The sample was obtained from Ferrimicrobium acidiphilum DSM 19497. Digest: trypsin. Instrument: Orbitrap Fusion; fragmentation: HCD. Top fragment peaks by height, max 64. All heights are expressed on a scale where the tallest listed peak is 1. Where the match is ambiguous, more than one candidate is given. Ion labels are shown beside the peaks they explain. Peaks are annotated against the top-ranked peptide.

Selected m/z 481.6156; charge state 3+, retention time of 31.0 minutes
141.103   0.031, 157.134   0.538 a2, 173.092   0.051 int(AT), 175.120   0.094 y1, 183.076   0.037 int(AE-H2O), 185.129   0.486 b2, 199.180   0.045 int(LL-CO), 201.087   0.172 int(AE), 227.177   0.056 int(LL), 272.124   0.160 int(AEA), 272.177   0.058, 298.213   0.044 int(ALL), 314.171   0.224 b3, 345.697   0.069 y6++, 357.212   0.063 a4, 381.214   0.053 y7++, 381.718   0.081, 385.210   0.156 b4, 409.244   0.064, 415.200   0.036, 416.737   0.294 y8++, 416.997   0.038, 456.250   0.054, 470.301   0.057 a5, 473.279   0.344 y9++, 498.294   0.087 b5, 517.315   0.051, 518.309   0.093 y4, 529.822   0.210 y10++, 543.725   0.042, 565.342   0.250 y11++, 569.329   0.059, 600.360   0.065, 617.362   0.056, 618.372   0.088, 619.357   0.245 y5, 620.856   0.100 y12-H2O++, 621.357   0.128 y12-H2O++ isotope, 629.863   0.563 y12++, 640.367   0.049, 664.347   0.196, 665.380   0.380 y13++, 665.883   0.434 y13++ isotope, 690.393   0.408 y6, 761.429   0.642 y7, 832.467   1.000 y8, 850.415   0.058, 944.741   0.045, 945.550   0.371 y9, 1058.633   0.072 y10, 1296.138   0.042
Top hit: LAEALLAAATNTKR
Posterior probability: 0.99
Modifications: none
Elemental formula: C62H111N19O20
Calculated mass: 1441.8253 Da
Precursor mass error: -0.2 ppm
Intensity explained: 88%
Bonds covered: 11 of 13
Protein: Recombination protein RecR (recR, A0A0D8FTF8)
Observed mass: 1441.825 Da
Order taken from the database: N11-K13